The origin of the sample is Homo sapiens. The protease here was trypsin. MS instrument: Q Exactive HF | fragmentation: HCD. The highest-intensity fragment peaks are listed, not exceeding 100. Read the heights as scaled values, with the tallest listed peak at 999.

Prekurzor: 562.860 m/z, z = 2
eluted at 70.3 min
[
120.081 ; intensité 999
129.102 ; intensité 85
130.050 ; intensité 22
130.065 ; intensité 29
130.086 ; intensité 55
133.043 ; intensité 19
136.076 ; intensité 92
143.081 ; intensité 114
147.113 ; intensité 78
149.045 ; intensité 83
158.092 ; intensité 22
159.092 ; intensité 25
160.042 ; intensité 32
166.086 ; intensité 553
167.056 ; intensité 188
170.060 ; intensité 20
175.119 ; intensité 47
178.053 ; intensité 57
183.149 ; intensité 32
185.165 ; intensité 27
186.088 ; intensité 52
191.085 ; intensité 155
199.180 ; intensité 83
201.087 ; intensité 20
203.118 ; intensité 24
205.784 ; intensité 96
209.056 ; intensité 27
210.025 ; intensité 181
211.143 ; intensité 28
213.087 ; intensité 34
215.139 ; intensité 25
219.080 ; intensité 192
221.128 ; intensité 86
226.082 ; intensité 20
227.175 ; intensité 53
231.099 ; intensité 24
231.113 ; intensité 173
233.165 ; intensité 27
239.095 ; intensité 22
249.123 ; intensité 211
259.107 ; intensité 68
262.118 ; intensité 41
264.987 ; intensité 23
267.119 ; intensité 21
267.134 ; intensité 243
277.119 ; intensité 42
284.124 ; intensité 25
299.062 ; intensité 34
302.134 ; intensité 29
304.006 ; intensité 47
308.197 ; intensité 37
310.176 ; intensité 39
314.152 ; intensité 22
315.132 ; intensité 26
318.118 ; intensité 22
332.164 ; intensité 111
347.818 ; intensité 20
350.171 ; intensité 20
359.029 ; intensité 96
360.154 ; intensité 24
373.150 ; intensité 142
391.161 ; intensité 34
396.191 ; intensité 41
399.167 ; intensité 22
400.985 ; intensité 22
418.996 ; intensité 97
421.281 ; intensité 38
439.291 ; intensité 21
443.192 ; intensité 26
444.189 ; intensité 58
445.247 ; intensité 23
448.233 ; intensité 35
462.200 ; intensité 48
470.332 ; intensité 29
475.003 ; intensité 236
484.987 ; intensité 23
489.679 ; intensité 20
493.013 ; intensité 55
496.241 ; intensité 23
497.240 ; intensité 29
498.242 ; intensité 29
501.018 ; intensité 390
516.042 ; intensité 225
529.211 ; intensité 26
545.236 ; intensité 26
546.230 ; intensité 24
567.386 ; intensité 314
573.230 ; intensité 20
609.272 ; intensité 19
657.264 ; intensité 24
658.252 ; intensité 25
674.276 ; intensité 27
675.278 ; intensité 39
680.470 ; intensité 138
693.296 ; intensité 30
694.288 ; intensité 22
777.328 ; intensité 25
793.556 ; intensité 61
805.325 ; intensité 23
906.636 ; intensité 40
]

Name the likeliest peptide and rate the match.
SMLILPPLLK
Match probability: 0.99

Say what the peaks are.
147.113 -> y1, 470.332 -> y4, 567.386 -> y5, 680.470 -> y6, 793.556 -> y7, 906.636 -> y8, 219.080 -> b2, 332.164 -> b3, 445.247 -> b4, 129.102 -> y1-H2O, 130.086 -> y1-NH3, 314.152 -> b3-H2O, 191.085 -> a2

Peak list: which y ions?
y1, y4, y5, y6, y7 and y8.